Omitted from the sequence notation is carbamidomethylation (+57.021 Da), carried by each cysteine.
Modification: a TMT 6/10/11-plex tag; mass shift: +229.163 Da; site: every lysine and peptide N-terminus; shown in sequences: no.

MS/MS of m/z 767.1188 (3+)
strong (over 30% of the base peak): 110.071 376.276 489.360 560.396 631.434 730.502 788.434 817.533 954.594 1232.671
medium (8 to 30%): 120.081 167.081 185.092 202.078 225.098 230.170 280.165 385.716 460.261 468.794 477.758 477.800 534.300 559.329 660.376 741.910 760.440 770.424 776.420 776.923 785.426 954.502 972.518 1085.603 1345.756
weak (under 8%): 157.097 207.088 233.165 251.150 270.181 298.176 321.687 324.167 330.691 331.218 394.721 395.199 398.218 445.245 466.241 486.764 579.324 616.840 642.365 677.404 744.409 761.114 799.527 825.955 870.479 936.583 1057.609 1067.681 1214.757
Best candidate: TEVTQPSIFIHSVAALK 99%
Mods: only the fixed ones; Theoretical neutral mass: 2298.3353 Da; Matched intensity: 89%; Bonds covered: 15 of 16; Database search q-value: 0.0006
Interpreted peaks:
110.071  imm(H)
120.081  imm(F)
157.097  int(PS-CO)
167.081  int(PS-H2O)
185.092  int(PS)
207.088  int(HS-H2O)
225.098  int(HS)
230.170  tag ion
251.150  int(IH)
280.165  int(PSI-H2O)
298.176  int(PSI)
324.167  int(HSV)
331.218  b1
376.276  y1
398.218  int(FIH)
445.245  int(PSIF)
460.261  b2
468.794  y7-H2O++
477.800  y7++
489.360  y2
559.329  b3
560.396  y3
631.434  y4
642.365  b4-H2O
660.376  b4
730.502  y5
741.910  b11++
760.440  a5
761.114  precursor-H2O+++
770.424  b5-H2O
776.420  b12-H2O++
776.923  b12-H2O++ M+1
785.426  b12++
788.434  b5
799.527  y6-H2O
817.533  y6
825.955  b13-H2O++
870.479  b14++
936.583  y7-H2O
954.502  b7-H2O
954.594  y7
972.518  b7
1057.609  a8
1067.681  y8
1085.603  b8
1232.671  b9
1345.756  b10

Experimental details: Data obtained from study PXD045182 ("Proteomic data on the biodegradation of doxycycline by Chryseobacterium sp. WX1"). The sample under study is from Chryseobacterium sp. P567. Conditions of this sample: strain: WX1; material: cells; time: 24 h; medium: doxycycline degradation medium. The proteins underwent trypsin digestion. MS2 spectra: HCD, acquired on Orbitrap Exploris 480.